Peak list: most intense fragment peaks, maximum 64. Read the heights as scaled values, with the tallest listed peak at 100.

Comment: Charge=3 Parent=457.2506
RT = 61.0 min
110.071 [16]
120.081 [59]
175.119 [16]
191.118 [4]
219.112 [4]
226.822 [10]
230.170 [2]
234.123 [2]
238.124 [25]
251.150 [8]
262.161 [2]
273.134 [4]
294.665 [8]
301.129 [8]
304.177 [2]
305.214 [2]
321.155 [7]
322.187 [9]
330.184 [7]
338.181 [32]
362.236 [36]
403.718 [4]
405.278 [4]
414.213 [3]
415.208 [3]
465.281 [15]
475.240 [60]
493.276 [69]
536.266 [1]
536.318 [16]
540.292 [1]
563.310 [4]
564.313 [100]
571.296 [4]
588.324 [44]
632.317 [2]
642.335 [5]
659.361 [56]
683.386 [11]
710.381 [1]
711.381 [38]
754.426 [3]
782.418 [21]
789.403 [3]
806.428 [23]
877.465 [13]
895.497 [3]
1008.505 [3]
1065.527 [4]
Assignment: (tmtpro)-GMAFALHYR (99%)
Molecular formula: C57[13C]7H97N15[15N]2O14S | Backbone bonds with an ion: 8 of 8 | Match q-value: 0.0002 | Measured neutral mass: 1368.730 Da | Order not fixed by the main ion series: none
Fragment matches:
  175.119 y_1
  338.181 y_2
  475.240 y_3
  238.124 y_3²⁺
  588.324 y_4
  294.665 y_4²⁺
  659.361 y_5
  330.184 y_5²⁺
  806.428 y_6
  403.718 y_6²⁺
  877.465 y_7
  1008.505 y_8
  362.236 b_1
  493.276 b_2
  564.313 b_3
  711.381 b_4
  782.418 b_5
  895.497 b_6
  321.155 y_2-NH3
  571.296 y_4-NH3
  642.335 y_5-NH3
  789.403 y_6-NH3
  465.281 a_2
  536.318 a_3
  683.386 a_4
  754.426 a_5
  191.118 internal AF-CO
  219.112 internal AF
  251.150 internal LH
  273.134 internal HY-CO
  301.129 internal HY
  322.187 internal ALH
  414.213 internal LHY
  110.071 Imm-H
  120.081 Imm-F
  305.214 intact tag

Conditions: Digestion of the proteins employed trypsin. The mass spectrometer used for acquisition was Orbitrap Fusion Lumos.